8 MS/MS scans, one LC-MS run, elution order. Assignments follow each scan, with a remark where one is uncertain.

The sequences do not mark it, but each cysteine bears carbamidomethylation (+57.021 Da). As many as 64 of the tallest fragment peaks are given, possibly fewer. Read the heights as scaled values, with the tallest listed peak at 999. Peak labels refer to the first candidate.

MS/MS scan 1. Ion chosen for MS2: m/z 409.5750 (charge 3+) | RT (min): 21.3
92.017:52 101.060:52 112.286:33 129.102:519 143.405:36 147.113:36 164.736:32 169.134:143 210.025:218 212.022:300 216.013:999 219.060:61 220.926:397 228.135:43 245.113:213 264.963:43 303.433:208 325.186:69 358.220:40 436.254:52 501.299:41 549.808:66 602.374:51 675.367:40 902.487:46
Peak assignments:
245.113 y2
501.299 y4
675.367 y6
902.487 y8
549.808 y10++
436.254 b4-NH3
Call: KPVQVSSKKPE (0.90)
Modified residues: none; Calculated monoisotopic mass: 1225.7030 Da; Share of listed intensity explained: 12%

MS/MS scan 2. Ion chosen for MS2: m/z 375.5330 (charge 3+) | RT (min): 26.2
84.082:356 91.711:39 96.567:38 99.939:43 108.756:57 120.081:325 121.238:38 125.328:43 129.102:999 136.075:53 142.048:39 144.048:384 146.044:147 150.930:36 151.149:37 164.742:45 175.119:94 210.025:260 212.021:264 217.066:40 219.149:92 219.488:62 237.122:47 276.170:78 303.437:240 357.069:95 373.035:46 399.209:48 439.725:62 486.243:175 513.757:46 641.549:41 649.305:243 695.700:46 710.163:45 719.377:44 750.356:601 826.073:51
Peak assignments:
175.119 y1
399.209 y3
486.243 y4
649.305 y5
750.356 y6
439.725 y7++
219.149 a2
84.082 imm(K-NH3)
120.081 imm(F)
136.075 imm(Y)
Call: VFKTYSSHR (0.98)
Modified residues: none; Calculated monoisotopic mass: 1123.5774 Da; Share of listed intensity explained: 38%

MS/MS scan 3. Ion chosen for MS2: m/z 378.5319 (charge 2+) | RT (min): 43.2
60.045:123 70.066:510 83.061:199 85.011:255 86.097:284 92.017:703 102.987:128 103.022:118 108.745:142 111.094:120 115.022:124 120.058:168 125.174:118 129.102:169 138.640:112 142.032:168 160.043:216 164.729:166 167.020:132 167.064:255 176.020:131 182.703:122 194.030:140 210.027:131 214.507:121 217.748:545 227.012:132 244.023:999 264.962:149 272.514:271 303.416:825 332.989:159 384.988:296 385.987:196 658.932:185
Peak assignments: no assignments
Call: no confident match

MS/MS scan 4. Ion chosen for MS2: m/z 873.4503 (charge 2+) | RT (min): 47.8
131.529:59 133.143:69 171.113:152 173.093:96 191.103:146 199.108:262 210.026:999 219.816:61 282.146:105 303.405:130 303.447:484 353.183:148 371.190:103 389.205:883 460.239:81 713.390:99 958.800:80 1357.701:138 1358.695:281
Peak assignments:
191.103 y2
389.205 y4
460.239 y5
713.390 b7
1357.701 b15
173.093 y2-H2O
371.190 y4-H2O
Call: LKEEAAATTSAAAAAPTTA (0.60)

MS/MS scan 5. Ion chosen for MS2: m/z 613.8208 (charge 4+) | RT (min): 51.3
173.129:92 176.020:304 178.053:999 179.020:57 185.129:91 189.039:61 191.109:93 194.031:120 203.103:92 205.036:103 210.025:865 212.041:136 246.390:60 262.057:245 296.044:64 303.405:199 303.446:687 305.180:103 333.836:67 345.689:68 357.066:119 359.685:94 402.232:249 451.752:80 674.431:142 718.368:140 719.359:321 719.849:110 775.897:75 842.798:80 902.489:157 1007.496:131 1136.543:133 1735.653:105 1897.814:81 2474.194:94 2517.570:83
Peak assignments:
719.359 y12++
775.897 y13++
185.129 b2
902.489 b8
Call: ALSFIEQLIEFLFEMPSPANR (0.25)

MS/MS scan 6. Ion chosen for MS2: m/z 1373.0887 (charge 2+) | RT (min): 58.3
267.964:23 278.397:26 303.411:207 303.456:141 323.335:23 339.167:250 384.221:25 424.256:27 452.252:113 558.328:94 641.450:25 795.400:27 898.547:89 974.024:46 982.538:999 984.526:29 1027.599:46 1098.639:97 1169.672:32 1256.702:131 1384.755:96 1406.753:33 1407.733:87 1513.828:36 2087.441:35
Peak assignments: no assignments
Call: no confident match

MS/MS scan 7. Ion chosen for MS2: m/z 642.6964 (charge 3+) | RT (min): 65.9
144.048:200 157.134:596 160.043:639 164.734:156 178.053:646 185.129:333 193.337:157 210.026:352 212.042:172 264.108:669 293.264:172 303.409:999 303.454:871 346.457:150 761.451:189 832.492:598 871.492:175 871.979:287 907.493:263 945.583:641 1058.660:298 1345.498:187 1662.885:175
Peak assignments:
761.451 y7
832.492 y8
945.583 y9
1058.660 y10
871.492 y17++
185.129 b2
157.134 a2
Call: LADSGLSSHILASSVSLLR (0.90)
Modified residues: none; Calculated monoisotopic mass: 1925.0582 Da; Share of listed intensity explained: 32%

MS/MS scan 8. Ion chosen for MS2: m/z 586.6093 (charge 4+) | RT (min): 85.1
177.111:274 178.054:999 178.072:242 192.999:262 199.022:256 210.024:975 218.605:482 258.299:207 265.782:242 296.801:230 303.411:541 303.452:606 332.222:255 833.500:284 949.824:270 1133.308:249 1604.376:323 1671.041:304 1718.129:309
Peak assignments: no assignments
Call: unassigned

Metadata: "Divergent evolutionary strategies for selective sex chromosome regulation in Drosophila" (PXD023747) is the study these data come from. Organism: Drosophila virilis. Experimental condition: treatment: FLAG-only control pull-down; extract: anti-FLAG affinity purification, on-bead tryptic digest. Cleaved with trypsin. Peptides were fragmented with HCD and the spectra were recorded on Q Exactive HF.